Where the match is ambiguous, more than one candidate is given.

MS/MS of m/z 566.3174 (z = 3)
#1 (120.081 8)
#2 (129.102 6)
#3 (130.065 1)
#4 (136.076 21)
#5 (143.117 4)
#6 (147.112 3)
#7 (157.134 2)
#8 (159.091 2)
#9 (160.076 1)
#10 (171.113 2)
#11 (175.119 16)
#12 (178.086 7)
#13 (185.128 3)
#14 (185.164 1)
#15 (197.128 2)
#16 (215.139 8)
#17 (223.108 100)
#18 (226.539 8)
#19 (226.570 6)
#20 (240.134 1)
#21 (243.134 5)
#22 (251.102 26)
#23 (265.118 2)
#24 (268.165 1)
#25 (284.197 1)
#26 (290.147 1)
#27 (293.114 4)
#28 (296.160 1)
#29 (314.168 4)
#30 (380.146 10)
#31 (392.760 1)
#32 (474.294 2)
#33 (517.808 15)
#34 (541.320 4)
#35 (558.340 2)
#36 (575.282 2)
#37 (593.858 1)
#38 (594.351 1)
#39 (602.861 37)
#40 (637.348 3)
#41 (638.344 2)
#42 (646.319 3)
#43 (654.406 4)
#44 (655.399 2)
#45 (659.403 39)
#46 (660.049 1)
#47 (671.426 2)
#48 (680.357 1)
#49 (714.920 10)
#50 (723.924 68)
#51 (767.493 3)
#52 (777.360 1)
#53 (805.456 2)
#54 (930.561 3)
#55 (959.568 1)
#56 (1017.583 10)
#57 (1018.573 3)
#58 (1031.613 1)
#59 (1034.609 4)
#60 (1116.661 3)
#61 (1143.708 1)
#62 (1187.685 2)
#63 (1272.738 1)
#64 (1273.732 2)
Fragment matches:
* 175.119 = y1 +R
* 671.426 = y5
* 392.760 = y6++ +L
* 474.294 = y7++ +Y
* 1034.609 = y8 +S
* 517.808 = y8++
* 602.861 = y10++ +AV
* 659.403 = y11++ +L
* 723.924 = y12++ +E
* 805.456 = y13++ +Y
* 251.102 = b2 +SY
* 380.146 = b3 +E
* 541.320 = y4-NH3
* 654.406 = y5-NH3
* 767.493 = y6-NH3
* 1017.583 = y8-NH3
* 1116.661 = y9-NH3
* 1187.685 = y10-NH3
* 593.858 = y10-H2O++
* 594.351 = y10-NH3++
* 714.920 = y12-H2O++
* 223.108 = a2
* 143.117 = AV-CO internal
* 157.134 = LA-CO internal
* 171.113 = AV internal
* 185.128 = LA internal
* 215.139 = EL-CO internal
* 243.134 = EL internal
* 265.118 = YE-CO internal
* 284.197 = LAV internal
* 293.114 = YE internal
* 296.160 = ELA-H2O internal
* 314.168 = ELA internal
* 136.076 = Imm-Y
Candidates, best first:
1. SYELAVSYLLNLRR	0.99
Chemical formula: C77H125N21O22
Share of listed intensity explained: 84%
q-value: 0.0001
Order not fixed by the main ion series: A5-V6, L10-R13

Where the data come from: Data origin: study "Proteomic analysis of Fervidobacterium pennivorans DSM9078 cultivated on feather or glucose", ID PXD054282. The sample under study is from Fervidobacterium pennivorans DSM 9078. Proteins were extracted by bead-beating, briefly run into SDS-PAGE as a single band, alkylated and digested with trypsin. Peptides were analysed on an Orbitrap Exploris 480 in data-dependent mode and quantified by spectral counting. Sample details: strain: DSM 9078; genome: CP003260. Protease for the digest: trypsin. Measured on Orbitrap Exploris 480.